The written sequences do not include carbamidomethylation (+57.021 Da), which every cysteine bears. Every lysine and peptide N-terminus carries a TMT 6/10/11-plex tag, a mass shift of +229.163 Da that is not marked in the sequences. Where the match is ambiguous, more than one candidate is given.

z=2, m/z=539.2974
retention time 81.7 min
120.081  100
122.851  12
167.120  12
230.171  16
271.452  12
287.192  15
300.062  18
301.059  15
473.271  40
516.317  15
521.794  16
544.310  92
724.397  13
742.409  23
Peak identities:
287.192: b1
473.271: b2
544.310: b3
742.409: b5
724.397: b5-H2O
516.317: a3
120.081: immonium F
230.171: whole tag
Shortlist:
1. GWAPTFIG, 95%
PTMs: only the fixed ones
Calculated mass: 1076.5858 Da
Error: -5.1 ppm
Matched intensity: 79%
Measured neutral mass: 1076.580 Da
Peptide ends: one end was not made by the enzyme

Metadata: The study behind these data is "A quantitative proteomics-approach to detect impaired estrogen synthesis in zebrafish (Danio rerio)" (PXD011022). Biological source: Danio rerio. Recorded for this sample: material: liver; time: 21 days exposure. The sample was digested using trypsin. MS/MS acquired on Q Exactive.